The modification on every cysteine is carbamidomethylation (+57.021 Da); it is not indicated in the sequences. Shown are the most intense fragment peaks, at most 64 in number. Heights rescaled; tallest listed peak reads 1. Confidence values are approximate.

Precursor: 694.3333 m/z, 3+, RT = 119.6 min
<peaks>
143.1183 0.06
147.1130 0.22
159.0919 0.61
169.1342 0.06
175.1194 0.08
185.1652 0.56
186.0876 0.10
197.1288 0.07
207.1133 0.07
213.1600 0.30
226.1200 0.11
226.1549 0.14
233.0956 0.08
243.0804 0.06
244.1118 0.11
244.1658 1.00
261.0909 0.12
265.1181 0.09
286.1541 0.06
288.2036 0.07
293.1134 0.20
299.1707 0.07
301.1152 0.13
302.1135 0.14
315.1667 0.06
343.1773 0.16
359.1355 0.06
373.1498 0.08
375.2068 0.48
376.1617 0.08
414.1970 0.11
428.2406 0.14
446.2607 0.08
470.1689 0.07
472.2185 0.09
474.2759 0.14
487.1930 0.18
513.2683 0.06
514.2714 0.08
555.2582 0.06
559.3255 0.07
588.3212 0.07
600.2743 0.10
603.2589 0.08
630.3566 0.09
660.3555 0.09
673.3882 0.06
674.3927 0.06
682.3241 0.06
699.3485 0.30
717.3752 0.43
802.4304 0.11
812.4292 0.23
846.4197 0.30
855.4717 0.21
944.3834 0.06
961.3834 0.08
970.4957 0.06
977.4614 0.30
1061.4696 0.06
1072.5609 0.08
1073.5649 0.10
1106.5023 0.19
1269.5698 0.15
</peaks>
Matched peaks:
y1	147.1130
y2	244.1658
y3	375.2068
y4	474.2759
y5	660.3555
y6	717.3752
y7	846.4197
y8	977.4614
y9	1106.5023
y10	1269.5698
b2	213.1600
b4	514.2714
b6	699.3485
b7	812.4292
y2-H2O	226.1549
b6-NH3	682.3241
a2	185.1652
internal-GQ	186.0876
internal-EM-CO	233.0956
internal-EM-H2O	243.0804
internal-EM	261.0909
internal-YE-CO	265.1181
internal-VW	286.1541
internal-YE	293.1134
internal-GQI	299.1707
internal-DGQ	301.1152
internal-WD	302.1135
internal-GWV	343.1773
internal-WDG	359.1355
internal-EGW	373.1498
internal-DGQI	414.1970
internal-EGWV	472.2185
internal-WDGQ	487.1930
immonium W	159.0919
Proposed sequence: IVWDGQIYEMEGWVMPK 99%
Modified residues: none
Molecular formula: C97H141N21O26S2
Intensity explained: 75%
Bonds covered: 13 of 16
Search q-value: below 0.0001
Organism: Paracoccus denitrificans
Measured neutral mass: 2079.978 Da
Likely co-fragmented peptide: TETHEFDTVISAVGIVGNVENLGLEK, charge 4, m/z 693.61; its peaks: y4 446.2607, y6 673.3882, y7 802.4304, y10 1072.5609

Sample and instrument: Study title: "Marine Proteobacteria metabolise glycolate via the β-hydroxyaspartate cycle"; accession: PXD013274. Material from Paracoccus denitrificans PD1222 was analysed. Conditions of this sample: strain: PD1222; material: cells; time: mid-exponential phase; extract: SDS lysate, tryptic peptides (SP3). The protease here was trypsin. Run on Q Exactive.